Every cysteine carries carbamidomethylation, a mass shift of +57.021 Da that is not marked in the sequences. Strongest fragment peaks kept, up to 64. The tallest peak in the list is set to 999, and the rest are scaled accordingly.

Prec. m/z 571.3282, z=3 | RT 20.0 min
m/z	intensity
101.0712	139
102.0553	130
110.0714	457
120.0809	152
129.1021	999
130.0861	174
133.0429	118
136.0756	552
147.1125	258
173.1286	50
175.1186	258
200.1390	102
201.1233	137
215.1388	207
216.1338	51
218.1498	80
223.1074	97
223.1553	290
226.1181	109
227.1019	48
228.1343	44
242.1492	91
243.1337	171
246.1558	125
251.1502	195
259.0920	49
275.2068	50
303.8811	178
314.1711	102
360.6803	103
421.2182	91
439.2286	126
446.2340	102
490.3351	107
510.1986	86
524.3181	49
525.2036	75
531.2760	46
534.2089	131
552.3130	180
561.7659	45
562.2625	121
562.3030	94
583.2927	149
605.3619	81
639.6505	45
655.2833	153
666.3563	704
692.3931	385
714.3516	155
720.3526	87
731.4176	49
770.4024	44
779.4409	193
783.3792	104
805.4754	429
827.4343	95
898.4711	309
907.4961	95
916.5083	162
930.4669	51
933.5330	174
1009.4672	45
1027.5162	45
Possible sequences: {"HISTLNIQLSDSKKK": "99%"}
PTMs: none
Formula: C74H130N22O24
Calculated monoisotopic mass: 1710.9628 Da
Mass error: -0.0 ppm
Matched intensity: 59%
Bond coverage: 11 of 14
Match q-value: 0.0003
Protein: Myosin-11 (MYH11, P35749)
Location: 1365-1379
Measured neutral mass: 1710.963 Da
Residues whose order the peaks leave open: H1-I2, S3-T4, S12-K13
Peaks accounted for:
m/z 147.1125: y1
m/z 275.2068: y2
m/z 490.3351: y4
m/z 605.3619: y5
m/z 692.3931: y6
m/z 805.4754: y7
m/z 933.5330: y8
m/z 731.4176: y13++
m/z 251.1502: b2
m/z 439.2286: b4
m/z 552.3130: b5
m/z 666.3563: b6
m/z 779.4409: b7
m/z 907.4961: b8
m/z 129.1021: y1-H2O
m/z 130.0861: y1-NH3
m/z 916.5083: y8-NH3
m/z 421.2182: b4-H2O
m/z 223.1553: a2
m/z 524.3181: a5
m/z 173.1286: internal-IS-CO
m/z 200.1390: internal-LN-CO
m/z 201.1233: internal-IS
m/z 215.1388: internal-TL
m/z 216.1338: internal-SK
m/z 228.1343: internal-LN
m/z 242.1492: internal-IQ
m/z 101.0712: imm. Q
m/z 110.0714: imm. H

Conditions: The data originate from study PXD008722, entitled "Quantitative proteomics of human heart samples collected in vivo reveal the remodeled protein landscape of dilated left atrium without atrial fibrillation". Derived from Homo sapiens. Recorded for this sample: material: right atrium biopsy; clinical group: mitral valve regurgitation; fraction: 6. Proteolysis: trypsin. Instrument: Q Exactive (fragmentation by HCD).